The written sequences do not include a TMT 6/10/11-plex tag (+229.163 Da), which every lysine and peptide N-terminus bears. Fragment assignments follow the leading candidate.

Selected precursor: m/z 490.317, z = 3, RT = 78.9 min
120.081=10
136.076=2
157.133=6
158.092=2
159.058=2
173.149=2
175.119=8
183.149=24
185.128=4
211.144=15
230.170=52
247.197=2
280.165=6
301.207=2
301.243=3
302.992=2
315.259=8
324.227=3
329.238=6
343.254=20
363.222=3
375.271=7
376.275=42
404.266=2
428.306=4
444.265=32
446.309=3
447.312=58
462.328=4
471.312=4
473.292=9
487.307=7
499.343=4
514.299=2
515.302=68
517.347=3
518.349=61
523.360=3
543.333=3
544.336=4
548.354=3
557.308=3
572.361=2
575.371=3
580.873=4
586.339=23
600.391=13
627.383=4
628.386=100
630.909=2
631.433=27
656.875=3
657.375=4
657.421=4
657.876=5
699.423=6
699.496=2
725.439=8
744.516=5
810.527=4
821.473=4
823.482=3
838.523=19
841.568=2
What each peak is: 376.275: y1+ +K; 447.312: y2+ +A; 518.349: y3+ +A; 631.433: y4+ +L; 744.516: y5+ +L; 841.568: y6+ +P; 329.238: b1+ +V; 444.265: b2+ +D; 515.302: b3+ +A; 628.386: b4+ +I; 725.439: b5+ +P; 838.523: b6+ +L; 301.243: a1+; 487.307: a3+; 600.391: a4+; 810.527: a6+; 157.133: AI-CO internal; 183.149: IP-CO internal; 185.128: AI internal; 211.144: IP internal; 324.227: IPL internal; 230.170: cleaved tag
Peptide call: VDAIPLLAAK
Confidence in the match: 99%
Modifications: only the fixed ones; Theoretical neutral mass: 1467.9430 Da; Share of listed intensity explained: 74%; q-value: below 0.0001; Source protein: Nebulin (NEB, F6U1P4); Species: Equus caballus; Neutral mass: 1467.929 Da; Order not fixed by the main ion series: none

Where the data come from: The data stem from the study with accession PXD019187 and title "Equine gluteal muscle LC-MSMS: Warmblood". organism=Equus caballus. The sample: strain: Warmblood; material: gluteus medius muscle; mixed groups: myofibrillar myopathy and control horses in one TMT10 set; extract: RIPA buffer protein extract, tryptic peptides. The protein sample was treated with trypsin for digestion. MS/MS acquired on Q Exactive HF.